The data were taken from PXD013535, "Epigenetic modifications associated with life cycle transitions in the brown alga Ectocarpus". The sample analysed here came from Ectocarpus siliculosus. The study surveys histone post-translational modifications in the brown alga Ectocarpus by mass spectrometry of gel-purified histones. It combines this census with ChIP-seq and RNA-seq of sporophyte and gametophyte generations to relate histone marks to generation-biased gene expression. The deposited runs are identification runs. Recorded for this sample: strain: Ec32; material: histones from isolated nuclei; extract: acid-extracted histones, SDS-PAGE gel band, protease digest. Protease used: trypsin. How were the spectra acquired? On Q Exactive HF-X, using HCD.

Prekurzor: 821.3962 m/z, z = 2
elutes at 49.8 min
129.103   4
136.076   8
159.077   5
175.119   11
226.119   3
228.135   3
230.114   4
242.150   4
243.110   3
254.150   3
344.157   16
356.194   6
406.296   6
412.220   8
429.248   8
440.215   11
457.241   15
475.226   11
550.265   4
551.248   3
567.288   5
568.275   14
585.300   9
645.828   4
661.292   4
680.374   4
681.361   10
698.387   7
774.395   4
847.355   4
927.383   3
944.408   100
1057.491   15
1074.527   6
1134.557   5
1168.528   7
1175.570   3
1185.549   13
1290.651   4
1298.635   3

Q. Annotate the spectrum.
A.
175.119	y1 +R
475.226	y4 +AND
661.292	y6 +AD
847.355	y8 +GE
944.408	y9 +P
1057.491	y10 +I
1185.549	y11 +Q
1298.635	y12 +I
159.077	b2 +TG
230.114	b3 +A
344.157	b4 +N
457.241	b5 +I
585.300	b6 +Q
698.387	b7 +I
927.383	y9-NH3
1168.528	y11-NH3
440.215	b5-NH3
567.288	b6-H2O
568.275	b6-NH3
680.374	b7-H2O
681.361	b7-NH3
429.248	a5
228.135	internal NI
242.150	internal IQ
243.110	internal GAN
356.194	internal NIQ

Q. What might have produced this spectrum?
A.
#1 TGANIQIPGEADANDR [0.99]

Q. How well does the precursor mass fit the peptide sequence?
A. Expected m/z 821.3950; deviation +1.5 ppm.

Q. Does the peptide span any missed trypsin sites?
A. No, none.